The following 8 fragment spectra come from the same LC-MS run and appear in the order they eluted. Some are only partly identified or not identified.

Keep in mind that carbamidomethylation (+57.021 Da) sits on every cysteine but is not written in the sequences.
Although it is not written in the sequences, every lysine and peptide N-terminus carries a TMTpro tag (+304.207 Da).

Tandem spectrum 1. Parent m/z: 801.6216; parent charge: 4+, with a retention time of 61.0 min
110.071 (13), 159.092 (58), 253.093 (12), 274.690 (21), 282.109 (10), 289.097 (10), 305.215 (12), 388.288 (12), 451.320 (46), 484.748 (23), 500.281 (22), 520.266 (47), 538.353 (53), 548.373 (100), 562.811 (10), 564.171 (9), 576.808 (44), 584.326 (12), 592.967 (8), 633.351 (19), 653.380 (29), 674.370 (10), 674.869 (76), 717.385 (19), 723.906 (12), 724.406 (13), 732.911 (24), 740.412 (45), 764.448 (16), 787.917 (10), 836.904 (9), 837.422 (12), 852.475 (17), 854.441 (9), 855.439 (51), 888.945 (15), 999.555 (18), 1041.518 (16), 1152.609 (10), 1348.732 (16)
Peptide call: TSSHHNALLT[+79.9663]PESDCQWDSDSK
Confidence: secure
Modified residues: phosphorylation on T10
Molecular formula: C119[13C]14H206N33[15N]4O50PS
Order taken from the database: T1-H4, T10-E12, S13-Q16
Marked peaks:
- 110.071: imm H
- 159.092: imm W
- 289.097: internal CQ
- 305.215: intact tag
- 451.320: y1
- 484.748: b6 2+
- 520.266: b7 2+
- 538.353: y2
- 576.808: b8 2+
- 633.351: b9 2+
- 653.380: y3
- 674.869: b10-H3PO4 2+
- 717.385: b4
- 740.412: y4
- 787.917: b12-H3PO4 2+
- 836.904: b12 2+
- 837.422: y5-H2O
- 854.441: b5
- 855.439: y5
- 888.945: b14-H3PO4 2+
- 1041.518: y6
- 1152.609: b8
- 1348.732: b10-H3PO4

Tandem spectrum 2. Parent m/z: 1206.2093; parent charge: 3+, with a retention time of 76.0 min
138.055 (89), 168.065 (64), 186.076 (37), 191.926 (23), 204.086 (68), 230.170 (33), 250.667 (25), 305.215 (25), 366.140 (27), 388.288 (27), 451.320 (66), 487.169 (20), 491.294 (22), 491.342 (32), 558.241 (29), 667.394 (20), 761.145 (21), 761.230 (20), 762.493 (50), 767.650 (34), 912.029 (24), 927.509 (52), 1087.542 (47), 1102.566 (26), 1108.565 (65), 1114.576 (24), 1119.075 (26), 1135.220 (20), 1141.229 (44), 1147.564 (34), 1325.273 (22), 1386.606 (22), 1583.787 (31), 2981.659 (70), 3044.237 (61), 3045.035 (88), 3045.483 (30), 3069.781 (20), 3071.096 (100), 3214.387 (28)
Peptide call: KKGS[+79.9663]LDS[+79.9663]DNDDS[+79.9663]DCPYSEK
Confidence: favoured
Marked peaks:
- 305.215: intact tag
- 451.320: y1
- 667.394: y3
- 762.493: b6-H3PO4 2+
- 927.509: y5
- 1087.542: y6
- 1386.606: y9-H3PO4

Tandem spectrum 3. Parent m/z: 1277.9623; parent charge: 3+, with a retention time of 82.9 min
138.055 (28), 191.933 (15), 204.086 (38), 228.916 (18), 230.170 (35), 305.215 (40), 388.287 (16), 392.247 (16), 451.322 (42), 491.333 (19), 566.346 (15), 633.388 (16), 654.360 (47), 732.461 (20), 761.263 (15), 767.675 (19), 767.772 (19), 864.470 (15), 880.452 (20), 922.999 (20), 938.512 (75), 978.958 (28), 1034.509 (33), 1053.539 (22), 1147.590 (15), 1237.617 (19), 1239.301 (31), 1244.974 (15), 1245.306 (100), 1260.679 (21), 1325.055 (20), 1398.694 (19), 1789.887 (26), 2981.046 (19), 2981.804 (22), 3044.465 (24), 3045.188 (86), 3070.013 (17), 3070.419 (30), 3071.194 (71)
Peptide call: STHSSTELLAS[+79.9663]MGSVDETKEN[+0.9840]GSVEDK
Confidence: probable
Modified residues: phosphorylation on S11 and deamidation on N21
Molecular formula: C138[13C]21H263N34[15N]6O63PS
Order taken from the database: T2-E7, A10-D16, E17-E20, G22-E25
Marked peaks:
- 305.215: intact tag
- 392.247: b1
- 451.322: y1
- 566.346: y2
- 864.470: y5-NH3
- 922.999: y11 2+
- 938.512: y6
- 1034.509: b7
- 1053.539: y7
- 1147.590: b8
- 1237.617: y18-H3PO4 2+
- 1245.306: parent-H3PO4 3+
- 1260.679: b9
- 1398.694: b21-H3PO4 2+

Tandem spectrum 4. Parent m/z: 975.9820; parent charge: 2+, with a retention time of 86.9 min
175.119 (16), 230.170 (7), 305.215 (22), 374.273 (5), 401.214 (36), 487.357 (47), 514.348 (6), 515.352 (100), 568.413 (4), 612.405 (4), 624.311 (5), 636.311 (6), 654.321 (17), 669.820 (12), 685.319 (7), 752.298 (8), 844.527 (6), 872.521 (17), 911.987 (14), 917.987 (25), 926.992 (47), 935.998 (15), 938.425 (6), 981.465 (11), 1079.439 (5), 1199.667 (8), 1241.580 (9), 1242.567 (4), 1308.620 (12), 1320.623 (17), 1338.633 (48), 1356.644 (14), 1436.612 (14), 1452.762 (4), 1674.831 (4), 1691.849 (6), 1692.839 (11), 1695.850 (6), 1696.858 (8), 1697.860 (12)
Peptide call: PLPPYPTEPSS[+79.9663]PER
Confidence: probable
Modified residues: phosphorylation on S11
Molecular formula: C79[13C]7H133N18[15N]2O29P
Order taken from the database: P1-L2, P4-Y5, P6-E8, P9-S11, P12-E13
Marked peaks:
- 175.119: y1
- 305.215: intact tag
- 374.273: a1
- 401.214: y3
- 487.357: a2
- 515.352: b2
- 612.405: b3
- 654.321: y6-H3PO4
- 669.820: y12-H3PO4 2+
- 685.319: internal PPYPTE
- 752.298: y6
- 844.527: a5
- 872.521: b5
- 926.992: parent-H3PO4 2+
- 981.465: y9-H3PO4
- 1079.439: y9
- 1199.667: b8
- 1241.580: y11-H3PO4
- 1338.633: y12-H3PO4
- 1436.612: y12
- 1452.762: b11-H3PO4

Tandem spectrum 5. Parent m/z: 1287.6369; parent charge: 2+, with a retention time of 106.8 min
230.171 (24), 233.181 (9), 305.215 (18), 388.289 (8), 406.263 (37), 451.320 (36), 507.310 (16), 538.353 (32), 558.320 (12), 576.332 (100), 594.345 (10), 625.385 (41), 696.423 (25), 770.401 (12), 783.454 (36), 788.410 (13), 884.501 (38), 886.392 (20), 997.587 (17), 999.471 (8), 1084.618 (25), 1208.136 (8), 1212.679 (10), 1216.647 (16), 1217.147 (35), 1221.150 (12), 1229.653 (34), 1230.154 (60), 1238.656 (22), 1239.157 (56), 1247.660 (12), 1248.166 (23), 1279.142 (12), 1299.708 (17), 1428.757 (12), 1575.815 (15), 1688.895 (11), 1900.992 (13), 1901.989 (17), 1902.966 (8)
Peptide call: TTS[+79.9663]PDLFESQSLTSASSK
Confidence: secure
Modified residues: phosphorylation on S3
Molecular formula: C95[13C]14H179N22[15N]4O42P
Order taken from the database: P4-D5
Marked peaks:
- 305.215: intact tag
- 406.263: b1
- 451.320: y1
- 507.310: b2
- 538.353: y2
- 576.332: b3-H3PO4
- 625.385: y3
- 696.423: y4
- 783.454: y5
- 788.410: y12 2+
- 884.501: y6
- 886.392: b5
- 997.587: y7
- 999.471: b6
- 1084.618: y8
- 1212.679: y9
- 1238.656: parent-H3PO4 2+
- 1239.157: parent-H3PO4 2+ iso1
- 1279.142: parent-NH3 2+
- 1299.708: y10
- 1428.757: y11
- 1575.815: y12
- 1688.895: y13
- 1900.992: y15
- 1901.989: y15 iso1

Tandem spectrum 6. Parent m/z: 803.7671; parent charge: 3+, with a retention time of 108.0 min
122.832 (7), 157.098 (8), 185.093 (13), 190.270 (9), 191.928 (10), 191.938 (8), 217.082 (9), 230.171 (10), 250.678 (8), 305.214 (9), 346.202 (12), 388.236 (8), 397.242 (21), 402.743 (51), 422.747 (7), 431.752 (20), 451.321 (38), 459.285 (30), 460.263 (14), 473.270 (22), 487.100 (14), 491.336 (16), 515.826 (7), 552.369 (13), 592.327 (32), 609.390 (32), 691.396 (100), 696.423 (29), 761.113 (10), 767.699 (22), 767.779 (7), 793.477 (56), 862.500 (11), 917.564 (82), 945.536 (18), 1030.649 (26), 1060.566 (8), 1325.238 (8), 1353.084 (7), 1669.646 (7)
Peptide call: GTEVIIITTDTS[+79.9663]PSGTK via the M+1 peak
Confidence: probable
Modified residues: phosphorylation on S12
Molecular formula: C89[13C]14H177N20[15N]4O38P
Order taken from the database: G1-E3, T8-S12
Marked peaks:
- 157.098: internal PS-CO
- 185.093: internal PS
- 217.082: internal TD
- 305.214: intact tag
- 388.236: y5-H2O 2+
- 397.242: y5 2+
- 431.752: y6-H3PO4 2+
- 451.321: y1
- 552.369: y2
- 592.327: b3
- 609.390: y3
- 691.396: b4
- 696.423: y4
- 793.477: y5
- 862.500: y6-H3PO4
- 917.564: b6
- 1030.649: b7

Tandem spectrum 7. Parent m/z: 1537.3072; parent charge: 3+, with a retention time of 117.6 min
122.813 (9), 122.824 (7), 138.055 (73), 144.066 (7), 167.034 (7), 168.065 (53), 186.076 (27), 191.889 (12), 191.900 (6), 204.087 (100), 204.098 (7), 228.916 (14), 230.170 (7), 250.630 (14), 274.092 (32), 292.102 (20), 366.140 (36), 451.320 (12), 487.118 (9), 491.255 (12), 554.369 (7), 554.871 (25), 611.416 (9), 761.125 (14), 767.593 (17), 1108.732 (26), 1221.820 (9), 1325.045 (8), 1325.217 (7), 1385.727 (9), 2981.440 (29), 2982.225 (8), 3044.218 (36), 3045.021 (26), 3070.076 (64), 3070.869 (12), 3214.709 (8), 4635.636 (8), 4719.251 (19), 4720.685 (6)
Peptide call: EVEEDS[+79.9663]EDEEM[+15.9949]S[+79.9663]EDEDDS[+79.9663]SGEEEVVIPQKK
Confidence: outside chance
Other possibilities: EVEEDS[+79.9663]EDEEM[+15.9949]S[+79.9663]EDEDDSS[+79.9663]GEEEVVIPQKK, outside chance; EVEEDS[+79.9663]EDEEM[+15.9949]SEDEDDS[+79.9663]S[+79.9663]GEEEVVIPQKK, outside chance
Positional isomers that this scan does not fully resolve.
Marked peaks, assuming the first:
- 451.320: y1
- 554.871: y4 2+
- 611.416: y5 2+
- 1108.732: y4
- 1221.820: y5

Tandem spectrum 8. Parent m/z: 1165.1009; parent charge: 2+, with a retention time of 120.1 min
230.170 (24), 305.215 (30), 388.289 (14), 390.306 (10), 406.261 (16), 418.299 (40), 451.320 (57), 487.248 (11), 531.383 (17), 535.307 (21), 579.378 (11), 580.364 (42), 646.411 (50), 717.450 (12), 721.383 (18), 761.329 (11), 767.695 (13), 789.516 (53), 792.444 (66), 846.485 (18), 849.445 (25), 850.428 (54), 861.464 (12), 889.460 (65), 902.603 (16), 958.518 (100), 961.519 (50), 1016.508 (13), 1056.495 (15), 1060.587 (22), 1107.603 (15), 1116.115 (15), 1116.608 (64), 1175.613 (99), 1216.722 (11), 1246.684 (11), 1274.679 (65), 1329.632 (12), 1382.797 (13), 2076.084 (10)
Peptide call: TEWQ[+0.9840]PS[+79.9663]PTDIPLQK
Confidence: probable
Modified residues: deamidation on Q4 and phosphorylation on S6
Molecular formula: C90[13C]14H164N19[15N]4O34P
Order taken from the database: P5-D9, P11-L12
Marked peaks:
- 305.215: intact tag
- 406.261: b1
- 451.320: y1
- 535.307: b2
- 579.378: y2
- 721.383: b3
- 789.516: y4
- 850.428: b4
- 902.603: y5
- 1016.508: b6-H3PO4
- 1116.115: parent-H3PO4 2+
- 1329.632: b9-H3PO4

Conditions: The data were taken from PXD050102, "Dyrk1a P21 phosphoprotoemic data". organism=Mus musculus. Recorded for this sample: material: whole brain; time: postnatal day 21; extract: phosphopeptide immunoaffinity enrichment. For digestion, trypsin was used. For these measurements the instrument was Orbitrap Fusion and fragmentation was done by HCD.